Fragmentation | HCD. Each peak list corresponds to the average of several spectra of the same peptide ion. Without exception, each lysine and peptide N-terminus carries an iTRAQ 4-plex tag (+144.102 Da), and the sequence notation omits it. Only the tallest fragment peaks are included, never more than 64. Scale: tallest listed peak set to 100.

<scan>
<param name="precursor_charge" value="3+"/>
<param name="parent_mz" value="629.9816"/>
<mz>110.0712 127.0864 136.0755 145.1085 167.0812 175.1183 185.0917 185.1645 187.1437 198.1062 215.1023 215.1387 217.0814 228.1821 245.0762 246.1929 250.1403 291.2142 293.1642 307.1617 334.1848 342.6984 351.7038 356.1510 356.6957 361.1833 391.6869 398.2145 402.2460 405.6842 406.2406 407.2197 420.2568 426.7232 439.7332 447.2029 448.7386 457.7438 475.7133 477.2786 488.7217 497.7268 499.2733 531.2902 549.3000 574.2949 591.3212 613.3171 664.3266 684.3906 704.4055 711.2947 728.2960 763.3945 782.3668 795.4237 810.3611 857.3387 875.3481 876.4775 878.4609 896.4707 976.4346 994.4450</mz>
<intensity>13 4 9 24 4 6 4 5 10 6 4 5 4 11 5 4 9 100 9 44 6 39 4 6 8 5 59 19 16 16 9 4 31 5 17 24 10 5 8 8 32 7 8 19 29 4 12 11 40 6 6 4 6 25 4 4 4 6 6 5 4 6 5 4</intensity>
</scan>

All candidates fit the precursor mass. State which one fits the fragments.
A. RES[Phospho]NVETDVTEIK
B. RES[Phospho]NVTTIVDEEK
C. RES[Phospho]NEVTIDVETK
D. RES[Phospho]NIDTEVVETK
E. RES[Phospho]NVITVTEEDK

It is B, RES[Phospho]NVTTIVDEEK. The counts of b and y ions that match are 5 for A, 10 for B, 3 for C, 3 for D and 7 for E.

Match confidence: very high, 99%
Annotated peaks:
m/z 291.2142: y1
m/z 307.1617: b4-H3PO4^2
m/z 664.3266: y4
m/z 420.2568: y2
m/z 549.3000: y3
m/z 763.3945: y5
m/z 447.2029: b6-H2O^2
m/z 145.1085: tag ion
m/z 531.2902: y3-H2O
m/z 402.2460: y2-H2O
m/z 405.6842: b5^2
m/z 613.3171: b4-H3PO4
m/z 187.1437: int(TI-CO)
m/z 250.1403: b3-H3PO4^2
m/z 499.2733: b3-H3PO4
m/z 356.6957: b5-H3PO4^2
m/z 497.7268: b7-H2O^2
m/z 356.1510: b4^2
m/z 457.7438: b7-H3PO4^2
m/z 245.0762: int(DE)
m/z 876.4775: y6
m/z 215.1387: int(TI)
m/z 407.2197: b6-H3PO4^2
m/z 215.1023: int(VD)
m/z 217.0814: int(DE-CO)
m/z 711.2947: b4
m/z 810.3611: b5
m/z 782.3668: a5
m/z 994.4450: b7-H2O